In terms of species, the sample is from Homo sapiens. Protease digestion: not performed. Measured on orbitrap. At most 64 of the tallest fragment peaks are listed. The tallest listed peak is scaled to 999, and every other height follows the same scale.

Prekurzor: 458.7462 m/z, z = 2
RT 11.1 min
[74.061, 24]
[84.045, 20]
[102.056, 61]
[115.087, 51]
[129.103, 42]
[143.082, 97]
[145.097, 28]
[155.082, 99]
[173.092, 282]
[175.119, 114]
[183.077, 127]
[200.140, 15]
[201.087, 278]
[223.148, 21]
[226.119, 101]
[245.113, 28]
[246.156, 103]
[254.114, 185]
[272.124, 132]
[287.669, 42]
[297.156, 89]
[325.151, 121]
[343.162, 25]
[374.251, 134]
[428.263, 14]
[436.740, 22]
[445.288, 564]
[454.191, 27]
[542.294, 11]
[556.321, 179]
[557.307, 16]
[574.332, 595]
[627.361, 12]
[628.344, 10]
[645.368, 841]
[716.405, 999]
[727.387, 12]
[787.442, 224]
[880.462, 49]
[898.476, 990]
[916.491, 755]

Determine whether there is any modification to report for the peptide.
No modifications to list.

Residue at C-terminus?
The residue is arginine (R).

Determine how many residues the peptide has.
It has 9 residues.

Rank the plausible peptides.
#1 EAAAEAKAR 0.99

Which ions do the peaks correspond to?
175.12 = y1, 246.16 = y2, 374.25 = y3, 445.29 = y4, 223.15 = y4++, 574.33 = y5, 287.67 = y5++, 645.37 = y6, 716.41 = y7, 787.44 = y8, 201.09 = b2, 272.12 = b3, 343.16 = b4, 428.26 = y4-NH3, 556.32 = y5-H2O, 557.31 = y5-NH3, 627.36 = y6-H2O, 628.34 = y6-NH3, 183.08 = b2-H2O, 254.11 = b3-H2O, 325.15 = b4-H2O, 454.19 = b5-H2O, 102.06 = a1, 173.09 = a2, 916.49 = prec, 115.09 = AA-CO internal, 143.08 = AA internal, 200.14 = AK internal, 84.05 = imm. E-H2O

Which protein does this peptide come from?
Melanoma-associated antigen D2 (MAGED2, Q9UNF1), residues 488 to 496.

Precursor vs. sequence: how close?
+0.5 ppm, based on a calculated m/z of 458.7460.

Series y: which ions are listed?
y1, y2, y3, y4, y5, y6, y7 and y8.

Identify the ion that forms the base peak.
The peak at m/z 716.405 is y7: the last 7 residues (AAEAKAR), charge 1+.